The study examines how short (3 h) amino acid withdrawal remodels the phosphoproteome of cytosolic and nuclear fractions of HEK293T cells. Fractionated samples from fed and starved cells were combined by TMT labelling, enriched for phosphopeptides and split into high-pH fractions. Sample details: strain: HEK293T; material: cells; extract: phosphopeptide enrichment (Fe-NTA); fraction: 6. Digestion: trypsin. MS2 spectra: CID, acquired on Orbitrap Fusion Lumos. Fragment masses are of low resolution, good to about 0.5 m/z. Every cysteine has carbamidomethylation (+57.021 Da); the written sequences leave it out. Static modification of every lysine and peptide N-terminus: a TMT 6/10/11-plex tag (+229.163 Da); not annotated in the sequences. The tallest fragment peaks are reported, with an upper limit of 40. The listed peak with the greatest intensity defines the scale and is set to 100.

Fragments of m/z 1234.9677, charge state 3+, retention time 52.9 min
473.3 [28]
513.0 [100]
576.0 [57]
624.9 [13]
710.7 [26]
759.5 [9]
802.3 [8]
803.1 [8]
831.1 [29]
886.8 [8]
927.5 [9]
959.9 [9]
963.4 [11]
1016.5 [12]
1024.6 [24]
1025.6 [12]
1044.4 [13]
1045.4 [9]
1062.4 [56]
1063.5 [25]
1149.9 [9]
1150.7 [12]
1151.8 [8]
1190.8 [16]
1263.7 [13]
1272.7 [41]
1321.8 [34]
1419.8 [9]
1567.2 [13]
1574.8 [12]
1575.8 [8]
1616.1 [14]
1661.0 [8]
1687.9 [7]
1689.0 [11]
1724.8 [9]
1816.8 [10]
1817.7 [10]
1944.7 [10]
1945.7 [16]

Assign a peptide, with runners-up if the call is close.
AESSSGGGTVPSSAGILEQGPSPGDGS[Phospho]PPKPK (0.98)

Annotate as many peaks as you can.
513.0 y5^2, 576.0 y7-H3PO4^2, 1062.4 b10, 1272.7 y21^2, 831.1 y13-H3PO4^2, 473.3 y2, 1063.5 b10 isotope, 1024.6 y5, 1616.1 b30^2, 1044.4 b10-H2O, 1263.7 y21-H2O^2, 624.9 y7^2, 1567.2 b30-H3PO4^2, 1025.6 y5 isotope, 1574.8 b16, 1016.5 y16-H3PO4^2, 963.4 b9, 1816.8 b18, 1817.7 b18 isotope, 759.5 y10^2, 1045.4 b10-H2O isotope, 1149.9 y18^2, 959.9 y15-H3PO4^2, 927.5 y4, 1419.8 y10-H3PO4, 1575.8 b16 isotope, 803.1 y11^2, 802.3 y12-H3PO4^2, 1687.9 b17

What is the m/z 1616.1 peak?
Identity of m/z 1616.1: b30^2 - the first 30 residues (AESSSGGGTVPSSAGILEQGPSPGDGSPPK), charge 2+.

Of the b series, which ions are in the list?
b9, b10, b16, b17, b18 and b30.

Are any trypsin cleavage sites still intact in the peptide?
It has none.